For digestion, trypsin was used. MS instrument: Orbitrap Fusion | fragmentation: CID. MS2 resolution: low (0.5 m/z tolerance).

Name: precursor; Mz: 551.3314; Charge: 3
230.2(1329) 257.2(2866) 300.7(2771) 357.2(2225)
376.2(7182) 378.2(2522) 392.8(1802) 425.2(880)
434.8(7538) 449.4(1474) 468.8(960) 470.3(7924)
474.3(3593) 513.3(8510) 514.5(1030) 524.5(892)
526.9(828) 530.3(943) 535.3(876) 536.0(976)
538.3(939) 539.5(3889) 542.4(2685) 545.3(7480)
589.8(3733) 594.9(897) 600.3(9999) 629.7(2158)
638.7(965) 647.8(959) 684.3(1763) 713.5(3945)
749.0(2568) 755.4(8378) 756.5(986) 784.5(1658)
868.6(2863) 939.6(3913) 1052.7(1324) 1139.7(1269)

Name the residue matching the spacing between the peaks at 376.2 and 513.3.
The gap amounts to 137.1; the matching residue is histidine (H) at residue mass 137.1.

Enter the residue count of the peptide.
11 residues.

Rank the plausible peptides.
1. [TMT6plex]-EDPLALALSHK[TMT6plex]: near certain, 99%

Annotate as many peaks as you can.
y3 (600.3), y2 (513.3), b5 (755.4), b7++ (470.3), b6++ (434.8), precursor-H2O+++ (545.3), y1 (376.2), y4 (713.5), b7 (939.6), y9++ (589.8), b2 (474.3), y2++ (257.2), b6 (868.6), y3++ (300.7), b5++ (378.2), y4++ (357.2), y5++ (392.8), b4 (684.3), y5 (784.5), y6++ (449.4), b8 (1052.7), b9 (1139.7), y2 iso1 (514.5), b5 iso1 (756.5), y10++ (647.8), b8++ (526.9)

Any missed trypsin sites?
No missed sites.

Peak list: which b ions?
b2, b4, b5, b6, b7, b8 and b9.